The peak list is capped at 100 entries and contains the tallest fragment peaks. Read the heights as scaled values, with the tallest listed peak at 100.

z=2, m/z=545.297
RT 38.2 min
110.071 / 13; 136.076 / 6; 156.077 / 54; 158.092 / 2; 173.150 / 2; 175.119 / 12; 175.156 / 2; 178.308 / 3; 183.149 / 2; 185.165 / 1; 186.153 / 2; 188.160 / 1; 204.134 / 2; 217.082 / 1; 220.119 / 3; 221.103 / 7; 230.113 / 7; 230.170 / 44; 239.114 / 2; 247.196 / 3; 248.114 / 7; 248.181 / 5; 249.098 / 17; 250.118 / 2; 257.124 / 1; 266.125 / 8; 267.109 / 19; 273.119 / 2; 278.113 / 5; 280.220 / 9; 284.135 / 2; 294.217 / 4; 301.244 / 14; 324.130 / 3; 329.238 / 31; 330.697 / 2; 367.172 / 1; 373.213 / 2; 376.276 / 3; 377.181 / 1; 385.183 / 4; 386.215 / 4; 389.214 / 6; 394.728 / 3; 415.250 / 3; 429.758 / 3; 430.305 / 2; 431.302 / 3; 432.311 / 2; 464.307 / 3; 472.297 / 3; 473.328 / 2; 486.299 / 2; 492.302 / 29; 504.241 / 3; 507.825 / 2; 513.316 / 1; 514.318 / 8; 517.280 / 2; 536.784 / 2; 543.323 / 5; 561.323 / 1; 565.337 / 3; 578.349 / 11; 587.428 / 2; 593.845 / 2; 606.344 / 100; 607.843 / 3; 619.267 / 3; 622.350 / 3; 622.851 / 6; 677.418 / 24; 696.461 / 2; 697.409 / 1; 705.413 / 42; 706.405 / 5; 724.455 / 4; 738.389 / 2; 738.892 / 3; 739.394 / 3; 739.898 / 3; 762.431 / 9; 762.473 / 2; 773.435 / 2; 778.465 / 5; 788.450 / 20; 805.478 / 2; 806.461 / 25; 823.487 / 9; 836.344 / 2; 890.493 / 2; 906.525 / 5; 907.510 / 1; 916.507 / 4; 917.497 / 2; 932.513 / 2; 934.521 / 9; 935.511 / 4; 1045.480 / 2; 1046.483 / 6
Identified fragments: 156.077 y1+; 284.135 y2+; 385.183 y3+; 329.238 b1+; 492.302 b2+; 606.344 b3+; 705.413 b4+; 806.461 b5+; 934.521 b6+; 266.125 y2-H2O+; 267.109 y2-NH3+; 367.172 y3-H2O+; 788.450 b5-H2O+; 916.507 b6-H2O+; 917.497 b6-NH3+; 301.244 a1+; 464.307 a2+; 578.349 a3+; 677.418 a4+; 778.465 a5+; 906.525 a6+; 536.784 precursor-NH3++; 230.113 int. TQ; 250.118 int. YN-CO; 278.113 int. YN; 377.181 int. YNV; 110.071 Imm-H; 136.076 Imm-Y; 230.170 intact tag
Rank 1: (+229.16)-VYNVTQH (very high)
Formula: C46[13C]4H77N12[15N]O14; Bonds covered: 6 of 6; Protein: Large ribosomal subunit protein eL21 (Rpl21, O09167); Termini: one end was not made by the enzyme; Residues whose order the peaks leave open: none

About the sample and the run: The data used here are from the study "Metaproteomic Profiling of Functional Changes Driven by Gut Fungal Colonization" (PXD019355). This one is from Mus musculus. Gnotobiotic mice were colonized with a bacterial consortium, a fungal consortium, both, or kept germ-free to study how gut fungi change the host proteome. Jejunal tissue was analysed with TMT 6-plex labelling, with several samples mixed in each run. Conditions of this sample: material: jejunal tissue. The sample was digested using trypsin. These are HCD spectra acquired on Orbitrap Fusion Lumos.